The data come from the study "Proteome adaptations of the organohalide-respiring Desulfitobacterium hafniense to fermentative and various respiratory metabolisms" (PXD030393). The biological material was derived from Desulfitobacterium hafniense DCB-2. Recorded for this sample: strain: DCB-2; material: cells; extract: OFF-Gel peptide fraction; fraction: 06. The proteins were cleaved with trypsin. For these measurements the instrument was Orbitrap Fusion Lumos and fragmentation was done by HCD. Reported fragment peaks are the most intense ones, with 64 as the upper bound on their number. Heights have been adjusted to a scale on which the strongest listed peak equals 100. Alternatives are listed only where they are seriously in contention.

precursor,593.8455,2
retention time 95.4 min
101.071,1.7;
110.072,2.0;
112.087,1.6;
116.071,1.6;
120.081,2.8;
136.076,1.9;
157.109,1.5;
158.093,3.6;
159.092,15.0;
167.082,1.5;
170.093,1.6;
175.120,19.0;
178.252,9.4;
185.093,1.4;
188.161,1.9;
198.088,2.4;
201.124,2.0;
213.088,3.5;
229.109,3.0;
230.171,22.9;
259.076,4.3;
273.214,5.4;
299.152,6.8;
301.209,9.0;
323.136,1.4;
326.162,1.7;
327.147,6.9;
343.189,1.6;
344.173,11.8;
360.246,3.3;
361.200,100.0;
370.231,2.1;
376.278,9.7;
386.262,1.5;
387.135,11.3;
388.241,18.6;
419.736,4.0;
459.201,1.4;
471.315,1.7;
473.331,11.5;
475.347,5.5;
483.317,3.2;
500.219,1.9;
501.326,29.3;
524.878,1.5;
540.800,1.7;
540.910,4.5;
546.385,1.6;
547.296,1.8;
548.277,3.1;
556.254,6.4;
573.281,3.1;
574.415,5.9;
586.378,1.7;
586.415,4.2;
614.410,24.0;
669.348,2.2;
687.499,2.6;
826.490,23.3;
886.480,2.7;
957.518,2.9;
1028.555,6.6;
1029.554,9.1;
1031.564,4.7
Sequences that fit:
1. (tmt)-ASLLPDWR (very high, 99%)
Monoisotopic mass: 1185.6709 Da | Error: +4.7 ppm | Intensity explained: 71% | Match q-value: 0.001 | Species: Desulfitobacterium hafniense | Termini: one end was not made by the enzyme | Residues whose order the peaks leave open: P5-D6
Ions assigned:
y1+: 175.120
y2+: 361.200
y4+: 573.281
y7+: 886.480
b1+: 301.209
b2+: 388.241
b3+: 501.326
b4+: 614.410
b6+: 826.490
y1-H2O+: 157.109
y1-NH3+: 158.093
y2-H2O+: 343.189
y2-NH3+: 344.173
y3-NH3+: 459.201
y4-NH3+: 556.254
b2-H2O+: 370.231
b3-H2O+: 483.317
a1+: 273.214
a2+: 360.246
a3+: 473.331
a4+: 586.415
int(PD-CO): 185.093
int(SL): 201.124
int(PD): 213.088
R-NH3 immonium: 112.087
W immonium: 159.092
whole tag: 230.171